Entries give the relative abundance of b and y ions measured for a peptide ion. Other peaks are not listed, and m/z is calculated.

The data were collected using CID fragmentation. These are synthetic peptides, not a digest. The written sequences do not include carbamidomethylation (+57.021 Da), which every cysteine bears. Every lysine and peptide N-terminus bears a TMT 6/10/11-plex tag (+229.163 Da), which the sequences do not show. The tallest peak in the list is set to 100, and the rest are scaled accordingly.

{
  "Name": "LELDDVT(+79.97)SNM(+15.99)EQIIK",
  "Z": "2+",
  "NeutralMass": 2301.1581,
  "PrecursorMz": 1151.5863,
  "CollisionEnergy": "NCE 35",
  "ions": [[343.25,4,"b1"],[376.28,37,"y1"],[472.30,18,"b2"],[489.36,24,"y2"],[560.82,1,"y7++"],[585.38,11,"b3"],[602.44,15,"y3"],[604.33,1,"y8++"],[694.84,2,"y9++"],[700.41,62,"b4"],[730.50,16,"y4"],[744.37,1,"y10++"],[801.89,9,"y11++"],[815.43,100,"b5"],[859.55,13,"y5"],[914.50,44,"b6"],[915.94,4,"y13++"],[980.46,6,"y14++"],[1006.58,15,"y6"],[1095.52,35,"b7"],[1120.62,37,"y7"],[1182.55,1,"b8"],[1207.66,77,"y8"],[1296.59,6,"b9"],[1388.67,10,"y9"],[1443.63,4,"b10"],[1487.74,17,"y10"],[1572.67,4,"b11"],[1602.76,24,"y11"],[1700.73,5,"b12"],[1717.79,5,"y12"],[1813.81,10,"b13"],[1830.88,6,"y13"],[1926.90,16,"b14"],[1959.92,4,"y14"]]
}

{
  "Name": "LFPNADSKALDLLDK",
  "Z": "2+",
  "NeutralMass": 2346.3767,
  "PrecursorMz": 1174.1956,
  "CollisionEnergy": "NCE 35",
  "ions": [[343.25,13,"b1"],[376.28,56,"y1"],[490.32,45,"b2"],[491.30,20,"y2"],[587.38,13,"b3"],[604.39,12,"y3"],[666.39,2,"b8++"],[687.44,2,"y8++"],[701.42,13,"b4"],[717.47,85,"y4"],[730.96,68,"y9++"],[758.45,5,"b10++"],[772.46,10,"b5"],[788.47,3,"y10++"],[815.96,47,"b11++"],[823.99,7,"y11++"],[832.50,18,"y5"],[872.51,13,"b12++"],[881.01,6,"y12++"],[887.48,100,"b6"],[929.54,54,"y13++"],[945.58,18,"y6"],[974.51,7,"b7"],[986.56,88,"b14++"],[1003.07,40,"y14++"],[1016.62,24,"y7"],[1331.77,13,"b8"],[1373.88,7,"y8"],[1402.81,15,"b9"],[1460.91,82,"y9"],[1515.89,17,"b10"],[1575.94,10,"y10"],[1630.92,84,"b11"],[1646.97,6,"y11"],[1744.00,9,"b12"],[1761.02,4,"y12"],[1857.09,9,"b13"],[1858.07,47,"y13"],[1972.12,58,"b14"]]
}

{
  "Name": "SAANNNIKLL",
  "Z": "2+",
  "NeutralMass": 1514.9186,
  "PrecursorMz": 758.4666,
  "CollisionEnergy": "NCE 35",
  "ions": [[317.20,9,"b1"],[388.24,11,"b2"],[459.28,10,"b3"],[573.32,8,"b4"],[602.44,24,"y3"],[636.38,100,"b8++"],[687.36,7,"b5"],[692.92,76,"b9++"],[715.53,8,"y4"],[801.41,16,"b6"],[829.57,8,"y5"],[914.49,18,"b7"],[943.61,9,"y6"],[1057.66,15,"y7"],[1128.69,13,"y8"],[1199.73,13,"y9"]]
}